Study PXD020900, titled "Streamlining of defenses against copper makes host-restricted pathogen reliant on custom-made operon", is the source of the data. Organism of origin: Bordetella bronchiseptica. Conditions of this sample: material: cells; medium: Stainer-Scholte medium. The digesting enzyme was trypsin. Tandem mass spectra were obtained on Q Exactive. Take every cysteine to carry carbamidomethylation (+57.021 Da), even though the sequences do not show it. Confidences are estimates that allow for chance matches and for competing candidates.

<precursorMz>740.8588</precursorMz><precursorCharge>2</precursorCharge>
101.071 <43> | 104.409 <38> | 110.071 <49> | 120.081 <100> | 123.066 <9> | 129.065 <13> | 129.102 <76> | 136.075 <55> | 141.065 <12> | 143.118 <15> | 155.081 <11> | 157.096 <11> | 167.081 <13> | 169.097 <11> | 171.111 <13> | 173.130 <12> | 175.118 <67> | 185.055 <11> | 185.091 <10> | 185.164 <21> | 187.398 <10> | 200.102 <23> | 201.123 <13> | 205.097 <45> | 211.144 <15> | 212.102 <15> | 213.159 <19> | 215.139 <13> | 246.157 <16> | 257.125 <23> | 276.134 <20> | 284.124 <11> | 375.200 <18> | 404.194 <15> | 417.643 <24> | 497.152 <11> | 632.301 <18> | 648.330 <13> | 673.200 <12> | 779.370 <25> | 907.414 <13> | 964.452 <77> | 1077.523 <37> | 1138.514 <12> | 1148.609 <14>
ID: FGAQLGQFEQAER (confidence 0.99)
Theoretical neutral mass: 1479.7106 Da; From protein: Tripartite tricarboxylate transporter family receptor (L490_3855, A0ABR4RAN6); Position in protein: 311-323; Organism: Bordetella bronchiseptica; Measured neutral mass: 1479.703 Da; Residues the ladder does not order: F1-G2, E9-Q10, A11-E12
Interpreted peaks:
175.118	y1
375.200	y3
632.301	y5
779.370	y6
907.414	y7
964.452	y8
1077.523	y9
205.097	b2
276.134	b3
404.194	b4
257.125	internal GAQ
101.071	imm. Q
120.081	imm. F